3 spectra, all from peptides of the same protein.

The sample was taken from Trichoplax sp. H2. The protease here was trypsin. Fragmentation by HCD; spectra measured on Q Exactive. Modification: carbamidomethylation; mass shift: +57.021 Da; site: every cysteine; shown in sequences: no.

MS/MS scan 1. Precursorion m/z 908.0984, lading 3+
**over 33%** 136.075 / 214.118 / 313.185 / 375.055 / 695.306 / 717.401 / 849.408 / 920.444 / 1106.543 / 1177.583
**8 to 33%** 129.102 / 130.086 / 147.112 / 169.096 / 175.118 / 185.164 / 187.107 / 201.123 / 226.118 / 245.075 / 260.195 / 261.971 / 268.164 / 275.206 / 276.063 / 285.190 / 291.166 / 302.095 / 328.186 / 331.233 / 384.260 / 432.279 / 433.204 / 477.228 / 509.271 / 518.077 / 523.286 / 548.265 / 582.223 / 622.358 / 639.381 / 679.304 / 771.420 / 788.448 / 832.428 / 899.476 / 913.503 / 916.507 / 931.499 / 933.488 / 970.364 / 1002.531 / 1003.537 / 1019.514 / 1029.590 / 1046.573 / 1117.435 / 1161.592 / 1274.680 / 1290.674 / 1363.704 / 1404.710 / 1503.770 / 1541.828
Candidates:
#1 HNDSQLCDFLEGNYLQEQVTAIK: 99%
Identified fragments: y1-H2O at 129.102; y1-NH3 at 130.086; imm. Y at 136.075; y1 at 147.112; y2 at 260.195; y3 at 331.233; y4 at 432.279; b5 at 582.223; b6 at 695.306; y7-NH3 at 771.420; y7 at 788.448; y8-NH3 at 899.476; y8 at 916.507; b8 at 970.364; y9 at 1029.590; b9 at 1117.435; y12 at 1363.704
Apparently also in the isolation window: GGVVVNLASVAGLMAGEGSK (2+), giving b3 at 214.118; y3 at 291.166; b4 at 313.185; y5 at 477.228; y6 at 548.265; b7 at 639.381; y7 at 679.304; y9 at 849.408; y10 at 920.444; y11 at 1019.514; y12 at 1106.543; y13 at 1177.583; y14 at 1290.674; y15 at 1404.710; y16 at 1503.770

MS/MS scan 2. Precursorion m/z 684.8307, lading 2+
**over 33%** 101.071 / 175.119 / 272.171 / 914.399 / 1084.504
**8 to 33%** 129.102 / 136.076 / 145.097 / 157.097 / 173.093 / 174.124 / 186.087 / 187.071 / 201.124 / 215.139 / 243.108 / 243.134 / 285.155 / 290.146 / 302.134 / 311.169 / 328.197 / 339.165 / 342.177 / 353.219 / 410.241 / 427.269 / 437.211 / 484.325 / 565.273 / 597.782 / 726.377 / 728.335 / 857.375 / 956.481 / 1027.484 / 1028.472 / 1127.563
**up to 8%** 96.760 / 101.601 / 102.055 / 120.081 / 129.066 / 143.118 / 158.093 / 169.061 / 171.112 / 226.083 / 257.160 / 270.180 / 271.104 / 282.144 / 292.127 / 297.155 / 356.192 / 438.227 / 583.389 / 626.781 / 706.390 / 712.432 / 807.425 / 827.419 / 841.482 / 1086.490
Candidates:
#1 VGQGLGEYQFDR: 99%
Identified fragments: imm. Q at 101.071; imm. E at 102.055; imm. F at 120.081; a2 at 129.102; imm. Y at 136.076; internal GL-CO at 143.118; b2 at 157.097; y1-NH3 at 158.093; internal GE-H2O at 169.061; internal GL at 171.112; y1 at 175.119; internal GQ at 186.087; internal GE at 187.071; internal GQG at 243.108; a3 at 257.160; b3 at 285.155; y2 at 290.146; internal YQ at 292.127; b4 at 342.177; internal GQGL at 356.192; y3 at 437.211; y4 at 565.273; y10-H2O(2+) at 597.782; y11-NH3(2+) at 626.781; y5 at 728.335; y6 at 857.375; y7 at 914.399; y8 at 1027.484; y9 at 1084.504

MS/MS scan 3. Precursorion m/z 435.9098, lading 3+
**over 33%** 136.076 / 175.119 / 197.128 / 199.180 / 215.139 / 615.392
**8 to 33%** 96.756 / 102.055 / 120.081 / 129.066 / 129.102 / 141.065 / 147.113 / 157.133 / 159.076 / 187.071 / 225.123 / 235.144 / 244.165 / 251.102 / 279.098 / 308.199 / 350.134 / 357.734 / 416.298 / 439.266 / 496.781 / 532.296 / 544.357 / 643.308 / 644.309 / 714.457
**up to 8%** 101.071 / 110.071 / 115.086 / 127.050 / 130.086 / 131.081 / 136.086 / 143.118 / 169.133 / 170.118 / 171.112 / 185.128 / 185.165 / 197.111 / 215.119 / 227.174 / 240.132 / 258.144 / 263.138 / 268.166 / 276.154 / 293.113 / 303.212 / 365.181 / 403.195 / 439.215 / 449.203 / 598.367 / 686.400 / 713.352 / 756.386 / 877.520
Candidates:
#1 EIADYVAQLKR: 99%
Identified fragments: imm. Q at 101.071; a1 at 102.055; imm. Y at 136.076; internal VA-CO at 143.118; internal IA-CO at 157.133; internal AD-CO at 159.076; internal VA at 171.112; y1 at 175.119; internal IA at 185.128; internal AD at 187.071; a2 at 215.139; b2-H2O at 225.123; internal YV-CO at 235.144; internal DY-CO at 251.102; internal YV at 263.138; internal DY at 279.098; y2 at 303.212; y5(2+) at 308.199; internal ADY at 350.134; y6(2+) at 357.734; y3 at 416.298; y7(2+) at 439.266; internal ADYV at 449.203; y8(2+) at 496.781; y9(2+) at 532.296; y4 at 544.357; y5-NH3 at 598.367; y5 at 615.392; y6 at 714.457; y7 at 877.520

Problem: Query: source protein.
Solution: Ferritin (TRIADDRAFT_37648, B3RTK1, Trichoplax adhaerens).

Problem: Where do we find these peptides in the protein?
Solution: HNDSQLCDFLEGNYLQEQVTAIK (121-143), EIADYVAQLKR (144-154), VGQGLGEYQFDR (155-166).

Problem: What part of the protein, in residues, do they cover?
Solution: Coverage = 46/172 residues = 27%.